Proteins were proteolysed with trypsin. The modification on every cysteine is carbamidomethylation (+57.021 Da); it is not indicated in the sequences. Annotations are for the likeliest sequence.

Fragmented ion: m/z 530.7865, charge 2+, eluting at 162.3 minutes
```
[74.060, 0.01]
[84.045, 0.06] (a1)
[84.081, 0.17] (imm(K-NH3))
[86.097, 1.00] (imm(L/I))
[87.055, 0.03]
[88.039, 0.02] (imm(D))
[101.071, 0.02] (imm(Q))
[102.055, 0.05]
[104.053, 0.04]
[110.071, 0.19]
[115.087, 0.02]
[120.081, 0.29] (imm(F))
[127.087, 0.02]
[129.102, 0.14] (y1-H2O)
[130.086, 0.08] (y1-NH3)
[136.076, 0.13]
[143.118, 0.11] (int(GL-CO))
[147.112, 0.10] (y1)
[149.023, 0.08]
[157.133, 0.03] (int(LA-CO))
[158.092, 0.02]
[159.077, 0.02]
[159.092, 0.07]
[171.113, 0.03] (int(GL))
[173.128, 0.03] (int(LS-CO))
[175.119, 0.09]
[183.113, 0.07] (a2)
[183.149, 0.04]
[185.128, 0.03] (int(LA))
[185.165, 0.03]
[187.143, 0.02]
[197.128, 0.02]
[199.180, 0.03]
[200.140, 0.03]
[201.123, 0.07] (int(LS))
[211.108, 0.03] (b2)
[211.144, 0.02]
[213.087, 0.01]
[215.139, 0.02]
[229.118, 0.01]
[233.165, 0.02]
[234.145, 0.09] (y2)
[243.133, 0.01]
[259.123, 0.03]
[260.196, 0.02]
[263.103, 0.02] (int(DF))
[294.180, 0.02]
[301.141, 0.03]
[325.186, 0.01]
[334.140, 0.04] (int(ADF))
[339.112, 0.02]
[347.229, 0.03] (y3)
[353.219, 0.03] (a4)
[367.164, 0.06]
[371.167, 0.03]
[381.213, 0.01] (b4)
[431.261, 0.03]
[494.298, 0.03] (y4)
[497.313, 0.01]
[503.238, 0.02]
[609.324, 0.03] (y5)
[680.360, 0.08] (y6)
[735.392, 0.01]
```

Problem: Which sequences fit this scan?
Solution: (-17.03)-QVGLADFLSK
P(correct): 0.99
Not ruled out: none

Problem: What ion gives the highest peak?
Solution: m/z 86.097 is labelled imm(L/I), which refers to the immonium ion of leucine or isoleucine.

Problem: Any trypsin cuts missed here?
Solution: None were missed.

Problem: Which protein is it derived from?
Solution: T-complex protein 1 subunit theta (G4VPS5), residues 172 to 181.